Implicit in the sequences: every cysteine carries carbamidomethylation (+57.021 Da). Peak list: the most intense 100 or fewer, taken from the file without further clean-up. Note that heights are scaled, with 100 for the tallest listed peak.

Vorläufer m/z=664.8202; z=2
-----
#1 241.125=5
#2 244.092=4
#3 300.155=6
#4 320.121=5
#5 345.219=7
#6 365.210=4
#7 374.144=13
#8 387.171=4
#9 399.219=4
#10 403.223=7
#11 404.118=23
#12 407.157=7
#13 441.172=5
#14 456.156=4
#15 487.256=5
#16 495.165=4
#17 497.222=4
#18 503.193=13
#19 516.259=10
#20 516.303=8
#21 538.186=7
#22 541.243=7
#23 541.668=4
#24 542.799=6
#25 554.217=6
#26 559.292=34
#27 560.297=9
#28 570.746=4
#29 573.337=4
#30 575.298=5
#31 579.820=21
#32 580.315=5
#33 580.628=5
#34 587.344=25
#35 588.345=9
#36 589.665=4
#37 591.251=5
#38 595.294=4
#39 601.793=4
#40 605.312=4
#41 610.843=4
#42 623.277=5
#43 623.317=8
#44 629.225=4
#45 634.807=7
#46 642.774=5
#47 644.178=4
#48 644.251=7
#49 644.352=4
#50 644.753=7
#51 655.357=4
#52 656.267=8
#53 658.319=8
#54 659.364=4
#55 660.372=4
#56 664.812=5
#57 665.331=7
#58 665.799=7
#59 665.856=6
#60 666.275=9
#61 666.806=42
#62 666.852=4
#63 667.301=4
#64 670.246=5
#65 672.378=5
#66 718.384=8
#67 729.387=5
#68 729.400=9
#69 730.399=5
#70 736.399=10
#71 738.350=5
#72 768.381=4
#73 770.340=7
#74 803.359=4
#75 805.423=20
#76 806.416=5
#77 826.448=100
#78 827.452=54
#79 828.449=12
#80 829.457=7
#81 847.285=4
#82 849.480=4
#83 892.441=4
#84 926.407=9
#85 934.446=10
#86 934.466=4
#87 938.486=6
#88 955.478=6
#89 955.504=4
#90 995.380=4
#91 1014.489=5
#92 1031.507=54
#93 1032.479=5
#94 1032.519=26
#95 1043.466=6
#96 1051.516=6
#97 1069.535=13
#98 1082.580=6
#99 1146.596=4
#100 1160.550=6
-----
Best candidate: VCNEPGLPWTR
Confidence: near certain
Alternatives: none
Modified residues: only the fixed ones | Elemental formula: C58H89N17O17S | Theoretical neutral mass: 1327.6343 Da | Bond coverage: 6 of 10 | Termini: one end was not made by the enzyme | Order taken from the database: V1-C2, P8-R11
What each peak is: 365.210 [y6^2], 374.144 [b3], 404.118 [int. CNE], 503.193 [b4], 559.292 [y4], 560.297 [y4 isotope], 655.357 [y5-17], 672.378 [y5], 729.400 [y6], 730.399 [y6 isotope], 770.340 [b7], 826.448 [y7], 827.452 [y7 isotope], 828.449 [y7 2nd isotope], 829.457 [y7 3rd isotope], 938.486 [y8-17], 955.504 [y8], 1051.516 [y9-18], 1069.535 [y9]

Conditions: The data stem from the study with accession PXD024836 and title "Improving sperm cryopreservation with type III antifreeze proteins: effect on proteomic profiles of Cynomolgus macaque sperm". Protease: trypsin. Tandem mass spectra were obtained on timsTOF Pro.